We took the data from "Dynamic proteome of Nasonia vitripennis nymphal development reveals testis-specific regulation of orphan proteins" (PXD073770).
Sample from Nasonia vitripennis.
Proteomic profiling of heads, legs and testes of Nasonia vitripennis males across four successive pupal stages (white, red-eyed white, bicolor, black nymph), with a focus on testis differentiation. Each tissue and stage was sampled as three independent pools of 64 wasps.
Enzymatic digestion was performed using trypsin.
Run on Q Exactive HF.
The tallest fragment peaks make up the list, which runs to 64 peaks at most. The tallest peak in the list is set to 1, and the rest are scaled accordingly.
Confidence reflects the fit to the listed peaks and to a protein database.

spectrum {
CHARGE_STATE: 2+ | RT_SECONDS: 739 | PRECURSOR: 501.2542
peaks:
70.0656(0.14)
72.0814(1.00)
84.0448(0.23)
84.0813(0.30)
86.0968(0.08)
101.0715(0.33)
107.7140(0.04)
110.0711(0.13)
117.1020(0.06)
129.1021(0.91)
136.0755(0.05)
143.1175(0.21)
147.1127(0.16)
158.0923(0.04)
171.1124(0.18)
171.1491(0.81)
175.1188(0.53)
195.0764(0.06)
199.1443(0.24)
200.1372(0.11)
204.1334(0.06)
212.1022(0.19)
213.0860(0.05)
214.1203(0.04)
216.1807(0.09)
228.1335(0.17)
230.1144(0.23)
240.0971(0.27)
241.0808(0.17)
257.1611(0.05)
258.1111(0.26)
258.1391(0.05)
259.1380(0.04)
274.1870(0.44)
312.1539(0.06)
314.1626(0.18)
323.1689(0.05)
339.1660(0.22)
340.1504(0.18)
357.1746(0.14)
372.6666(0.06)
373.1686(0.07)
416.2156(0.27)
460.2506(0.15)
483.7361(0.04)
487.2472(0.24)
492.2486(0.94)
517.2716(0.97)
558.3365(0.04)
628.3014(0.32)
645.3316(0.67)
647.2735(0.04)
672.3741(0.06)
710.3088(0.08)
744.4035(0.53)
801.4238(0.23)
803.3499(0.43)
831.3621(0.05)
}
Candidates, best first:
1. QEVQGGEVR, 0.99
Mods: none; Precursor mass error: +0.1 ppm; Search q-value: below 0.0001; Taxon: Nasonia vitripennis; Order not shown by the fragments: Q1-E2, G6-E7
Ions assigned:
- V immonium, 72.0814
- E-H2O immonium, 84.0448
- a1, 101.0715
- y1-NH3, 158.0923
- y1, 175.1188
- VQ-CO internal, 200.1372
- VQ internal, 228.1335
- a2, 230.1144
- b2-H2O, 240.0971
- b2-NH3, 241.0808
- y2-NH3, 257.1611
- b2, 258.1111
- y5++, 259.1380
- y2, 274.1870
- y6-H2O++, 314.1626
- y6++, 323.1689
- b3-H2O, 339.1660
- b3-NH3, 340.1504
- b3, 357.1746
- y4, 460.2506
- precursor-H2O++, 492.2486
- y5, 517.2716
- y6-NH3, 628.3014
- y6, 645.3316
- b7-H2O, 710.3088
- y7, 744.4035